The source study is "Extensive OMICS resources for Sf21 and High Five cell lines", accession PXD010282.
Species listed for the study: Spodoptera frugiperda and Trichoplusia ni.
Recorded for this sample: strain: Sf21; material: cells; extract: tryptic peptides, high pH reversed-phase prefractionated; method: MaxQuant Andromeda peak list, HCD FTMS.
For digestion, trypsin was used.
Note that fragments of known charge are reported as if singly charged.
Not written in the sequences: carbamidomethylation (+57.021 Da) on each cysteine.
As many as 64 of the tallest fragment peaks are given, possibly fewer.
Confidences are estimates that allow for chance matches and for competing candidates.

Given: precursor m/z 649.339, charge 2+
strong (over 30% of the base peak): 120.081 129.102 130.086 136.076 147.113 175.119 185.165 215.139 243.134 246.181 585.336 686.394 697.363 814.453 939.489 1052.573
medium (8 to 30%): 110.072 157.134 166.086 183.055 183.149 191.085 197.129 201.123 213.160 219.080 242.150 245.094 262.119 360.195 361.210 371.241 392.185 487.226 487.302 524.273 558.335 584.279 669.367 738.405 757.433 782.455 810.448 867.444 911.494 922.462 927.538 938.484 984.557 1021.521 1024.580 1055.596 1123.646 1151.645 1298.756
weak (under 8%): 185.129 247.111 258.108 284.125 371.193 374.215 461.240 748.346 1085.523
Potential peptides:
#1 IVM[Oxidation]AETIYDVK | 99%
PTMs: oxidation on M3
Monoisotopic mass: 1296.6635 Da
Backbone bonds with an ion: 8 of 10
Order not fixed by the main ion series: I1-V2, T6-I7
Labelled peaks:
mz,ion
129.102,y1-H2O+
130.086,y1-NH3+
136.076,imm(Y)
147.113,y1+
185.165,a2+
213.160,b2+
246.181,y2+
360.195,b3+
361.210,y3+
392.185,int(IYD)
524.273,y4+
584.279,y10-NH3++
738.405,y6+
867.444,y7+
938.484,y8+
1021.521,y9-CH4SO+
1085.523,y9+